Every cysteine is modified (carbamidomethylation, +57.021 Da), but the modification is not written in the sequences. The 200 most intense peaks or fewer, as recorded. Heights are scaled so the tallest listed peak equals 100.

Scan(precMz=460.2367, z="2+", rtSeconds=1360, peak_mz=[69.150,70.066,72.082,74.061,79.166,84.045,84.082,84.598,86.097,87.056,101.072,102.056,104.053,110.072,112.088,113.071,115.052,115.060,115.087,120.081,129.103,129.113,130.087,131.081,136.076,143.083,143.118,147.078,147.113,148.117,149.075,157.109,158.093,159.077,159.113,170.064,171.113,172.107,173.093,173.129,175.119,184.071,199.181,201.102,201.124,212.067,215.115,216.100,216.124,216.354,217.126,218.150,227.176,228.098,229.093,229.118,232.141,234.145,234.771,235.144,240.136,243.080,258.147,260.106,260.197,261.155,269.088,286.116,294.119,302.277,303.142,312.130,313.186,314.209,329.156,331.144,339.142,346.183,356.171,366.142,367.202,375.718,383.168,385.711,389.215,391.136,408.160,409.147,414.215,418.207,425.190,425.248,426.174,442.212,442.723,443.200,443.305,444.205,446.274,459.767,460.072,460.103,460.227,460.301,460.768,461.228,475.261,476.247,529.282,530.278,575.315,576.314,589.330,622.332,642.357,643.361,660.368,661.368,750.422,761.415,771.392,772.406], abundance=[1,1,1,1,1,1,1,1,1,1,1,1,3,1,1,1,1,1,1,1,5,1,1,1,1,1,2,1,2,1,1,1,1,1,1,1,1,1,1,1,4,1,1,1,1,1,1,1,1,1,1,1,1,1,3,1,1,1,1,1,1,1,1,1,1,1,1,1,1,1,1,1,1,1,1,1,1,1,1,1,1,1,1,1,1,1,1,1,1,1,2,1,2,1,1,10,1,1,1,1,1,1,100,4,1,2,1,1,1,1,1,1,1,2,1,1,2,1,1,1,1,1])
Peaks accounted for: Imm-Q-NH3 at 84.045, Imm-K-NH3 at 84.082, Imm-L/I at 86.097, Imm-Q at 101.072, Imm-M at 104.053, y1-H2O+ at 129.103, y1-NH3+ at 130.087, y1+ at 147.113, y1+ isotope at 148.117, b2-NH3+ at 243.080, y2-NH3+ at 258.147, b2+ at 260.106, b3+ at 331.144, y8-H2O++ at 385.711, y4+ at 389.215, y5+ at 476.247, y6+ at 589.330, y7-H2O+ at 642.357, y7-H2O+ isotope at 643.361, y7+ at 660.368, y7+ isotope at 661.368, y8-NH3+ at 771.392
Peptide candidates: {"MQALSGGQK": "98%"}
Theoretical neutral mass: 918.4593 Da
Bonds covered: 5 of 8
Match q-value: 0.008
From protein: Elongation factor 3 (Esi_0003_0273, D7FW62)
Taxon: Ectocarpus siliculosus
Observed mass: 918.459 Da
Order not shown by the fragments: M1-Q2, G6-Q8

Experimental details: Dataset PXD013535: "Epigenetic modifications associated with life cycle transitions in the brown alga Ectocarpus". The sample material stems from Ectocarpus siliculosus. Conditions of this sample: strain: Ec32; material: histones from isolated nuclei; extract: acid-extracted histones, SDS-PAGE gel band, protease digest. The protease used was trypsin. Spectra were acquired by HCD fragmentation; the instrument was Q Exactive HF-X.